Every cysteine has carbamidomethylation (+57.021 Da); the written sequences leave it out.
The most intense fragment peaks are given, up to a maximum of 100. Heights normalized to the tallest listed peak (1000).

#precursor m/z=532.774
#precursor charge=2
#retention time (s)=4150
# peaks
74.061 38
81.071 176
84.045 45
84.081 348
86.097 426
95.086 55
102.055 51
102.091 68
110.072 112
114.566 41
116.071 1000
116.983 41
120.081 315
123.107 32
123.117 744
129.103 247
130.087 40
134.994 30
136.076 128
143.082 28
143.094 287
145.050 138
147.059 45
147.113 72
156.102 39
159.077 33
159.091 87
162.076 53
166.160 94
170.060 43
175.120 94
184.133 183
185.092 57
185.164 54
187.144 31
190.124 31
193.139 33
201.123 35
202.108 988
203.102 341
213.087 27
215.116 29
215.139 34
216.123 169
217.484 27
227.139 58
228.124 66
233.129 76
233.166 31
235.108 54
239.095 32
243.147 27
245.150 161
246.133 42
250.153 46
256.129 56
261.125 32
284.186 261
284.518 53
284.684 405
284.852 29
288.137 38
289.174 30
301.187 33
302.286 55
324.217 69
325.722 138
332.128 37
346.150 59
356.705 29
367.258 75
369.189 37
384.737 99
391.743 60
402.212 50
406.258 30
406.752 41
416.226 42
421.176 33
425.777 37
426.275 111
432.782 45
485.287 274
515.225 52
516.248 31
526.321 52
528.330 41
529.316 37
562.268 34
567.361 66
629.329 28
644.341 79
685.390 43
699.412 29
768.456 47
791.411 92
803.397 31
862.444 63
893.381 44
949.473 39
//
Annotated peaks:
mz,ion
116.07,y1
203.10,y2
416.23,b3
529.32,b4
644.34,b5
791.41,b6
862.44,b7
949.47,b8
185.09,y2-H2O
256.13,y3-H2O
516.25,int WTLD
74.06,Imm-T
84.08,Imm-K-NH3
86.10,Imm-L/I
120.08,Imm-F
159.09,Imm-W
Leading candidate: KWTLDFASP
ID confidence: 0.99
Modifications: none | Bond coverage: 6 of 8 | Source protein: E2 ubiquitin-conjugating enzyme (Esi_0092_0089, D7G8X7) | Species: Ectocarpus siliculosus

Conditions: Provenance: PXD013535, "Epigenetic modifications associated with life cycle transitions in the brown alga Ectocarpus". Sample source (organism): Ectocarpus siliculosus. Experimental condition: strain: Ec32; material: histones from isolated nuclei; extract: acid-extracted histones, SDS-PAGE gel band, protease digest. Digested with trypsin. Data were collected with HCD fragmentation on Q Exactive HF-X.